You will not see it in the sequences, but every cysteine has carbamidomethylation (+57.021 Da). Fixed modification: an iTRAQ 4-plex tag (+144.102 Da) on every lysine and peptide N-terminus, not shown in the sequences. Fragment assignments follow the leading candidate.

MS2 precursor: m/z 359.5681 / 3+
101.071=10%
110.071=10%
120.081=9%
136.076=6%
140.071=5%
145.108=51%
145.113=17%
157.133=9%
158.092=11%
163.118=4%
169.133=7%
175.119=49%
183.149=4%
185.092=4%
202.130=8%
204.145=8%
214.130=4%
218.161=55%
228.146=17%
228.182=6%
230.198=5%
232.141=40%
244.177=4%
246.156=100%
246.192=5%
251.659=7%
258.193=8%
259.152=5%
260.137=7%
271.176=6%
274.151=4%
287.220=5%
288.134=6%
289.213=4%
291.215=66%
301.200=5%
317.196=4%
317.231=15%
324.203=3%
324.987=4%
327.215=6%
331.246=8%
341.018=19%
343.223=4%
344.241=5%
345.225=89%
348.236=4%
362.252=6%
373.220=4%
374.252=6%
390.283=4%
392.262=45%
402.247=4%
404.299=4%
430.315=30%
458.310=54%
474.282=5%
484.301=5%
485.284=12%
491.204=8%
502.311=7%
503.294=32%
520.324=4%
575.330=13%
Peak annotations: 101.071: Q immonium; 145.108: cleaved tag; 204.145: a1; 232.141: b1; 251.659: y3-H2O²⁺; 291.215: y1; 317.231: a2; 327.215: b2-H2O; 345.225: b2; 374.252: y2-H2O; 392.262: y2; 430.315: a3; 458.310: b3; 502.311: y3-H2O; 503.294: y3-NH3; 520.324: y3
Likeliest peptide: SLLVQTK (prob. 98%)
Mods: only the fixed ones
Chemical formula: C43[13C]6H89N11[15N]2O13
Intensity explained: 48%
Cleavages seen: 6 of 6
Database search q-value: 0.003
Precursor neutral mass: 1075.682 Da
Order not shown by the fragments: none

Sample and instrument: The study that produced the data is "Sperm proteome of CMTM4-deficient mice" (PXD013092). Organism(s): Mus musculus. Protease: trypsin. Measured on Q Exactive.